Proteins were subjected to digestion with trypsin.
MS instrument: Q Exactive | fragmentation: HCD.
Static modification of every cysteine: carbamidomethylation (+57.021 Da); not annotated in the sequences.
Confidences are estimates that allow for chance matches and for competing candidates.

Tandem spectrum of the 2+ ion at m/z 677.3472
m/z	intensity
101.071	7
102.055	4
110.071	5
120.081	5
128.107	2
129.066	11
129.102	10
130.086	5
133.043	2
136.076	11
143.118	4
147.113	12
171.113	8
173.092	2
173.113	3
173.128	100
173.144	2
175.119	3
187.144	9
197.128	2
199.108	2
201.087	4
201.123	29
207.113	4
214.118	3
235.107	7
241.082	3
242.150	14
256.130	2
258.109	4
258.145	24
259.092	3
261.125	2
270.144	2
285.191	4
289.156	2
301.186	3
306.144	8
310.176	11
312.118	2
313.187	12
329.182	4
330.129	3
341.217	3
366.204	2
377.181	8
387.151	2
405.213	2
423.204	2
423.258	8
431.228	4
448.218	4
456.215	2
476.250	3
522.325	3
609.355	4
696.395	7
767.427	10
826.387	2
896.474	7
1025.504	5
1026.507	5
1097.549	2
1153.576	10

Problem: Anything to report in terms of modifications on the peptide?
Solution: No modifications to list.

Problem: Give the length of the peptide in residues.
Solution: 13 amino acid residues.

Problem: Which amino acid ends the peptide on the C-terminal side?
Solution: Residue: lysine (K).

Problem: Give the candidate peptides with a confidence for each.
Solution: SLGAEEASSVLYK, confident

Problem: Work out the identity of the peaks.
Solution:
147.113	y(1)
310.176	y(2)
423.258	y(3)
522.325	y(4)
609.355	y(5)
696.395	y(6)
767.427	y(7)
896.474	y(8)
1025.504	y(9)
1153.576	y(11)
201.123	b(2)
258.145	b(3)
329.182	b(4)
129.102	y(1)-18
130.086	y(1)-17
1026.507	b(11)-18
173.128	a(2)
301.186	a(4)
101.071	internal-GA-28
129.066	internal-GA
143.118	internal-LG-28
171.113	internal-LG
173.092	internal-AE-28
201.087	internal-AE
241.082	internal-EE-18
242.150	internal-LGA
258.109	internal-GAE
259.092	internal-EE
312.118	internal-AEE-18
330.129	internal-AEE
387.151	internal-GAEE
102.055	imm E
136.076	imm Y

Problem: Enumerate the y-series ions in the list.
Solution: y1, y2, y3, y4, y5, y6, y7, y8, y9 and y11.

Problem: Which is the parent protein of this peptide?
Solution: LOW QUALITY PROTEIN: complement factor I (cfi, A0ABM3EF61), residues 248 to 260.